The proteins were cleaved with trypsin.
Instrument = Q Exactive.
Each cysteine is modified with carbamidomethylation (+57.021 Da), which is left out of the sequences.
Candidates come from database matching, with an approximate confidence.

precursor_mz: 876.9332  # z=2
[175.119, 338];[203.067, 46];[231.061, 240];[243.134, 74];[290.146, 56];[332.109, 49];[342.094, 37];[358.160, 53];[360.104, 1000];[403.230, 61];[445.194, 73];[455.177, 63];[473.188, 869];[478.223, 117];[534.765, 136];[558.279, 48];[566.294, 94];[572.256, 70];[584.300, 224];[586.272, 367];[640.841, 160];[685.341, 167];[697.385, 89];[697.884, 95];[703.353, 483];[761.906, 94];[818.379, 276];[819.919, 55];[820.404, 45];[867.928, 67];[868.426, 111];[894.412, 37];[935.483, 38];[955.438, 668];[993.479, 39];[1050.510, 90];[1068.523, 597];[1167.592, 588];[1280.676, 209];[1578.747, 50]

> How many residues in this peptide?
Its length is 14 residues.

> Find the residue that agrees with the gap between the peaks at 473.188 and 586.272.
Between the peaks lies a gap of 113.084, matching leucine or isoleucine (L/I), for which the residue mass is 113.084.

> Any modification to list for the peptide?
None to report.

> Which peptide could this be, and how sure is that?
DDELIVLHDHYLDR (very high, 99%)

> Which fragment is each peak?
175.12 (y1) | 290.15 (y2) | 403.23 (y3) | 566.29 (y4) | 703.35 (y5) | 818.38 (y6) | 955.44 (y7) | 478.22 (y7(2+)) | 1068.52 (y8) | 534.77 (y8(2+)) | 1167.59 (y9) | 584.30 (y9(2+)) | 1280.68 (y10) | 640.84 (y10(2+)) | 697.39 (y11(2+)) | 761.91 (y12(2+)) | 231.06 (b2) | 360.10 (b3) | 473.19 (b4) | 586.27 (b5) | 685.34 (b6) | 935.48 (b8) | 1050.51 (b9) | 1578.75 (b13) | 342.09 (b3-18) | 455.18 (b4-18) | 203.07 (a2) | 332.11 (a3) | 445.19 (a4) | 558.28 (a5) | 867.93 (precursor-18(2+)) | 868.43 (precursor-17(2+)) | 243.13 (EL internal) | 358.16 (DEL internal) | 697.88 (y11(2+) isotope)

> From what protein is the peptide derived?
glycerophosphodiester phosphodiesterase (glpQ, A0A6L9JQF9), residues 67 to 80.

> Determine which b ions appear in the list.
b2, b3, b4, b5, b6, b8, b9 and b13.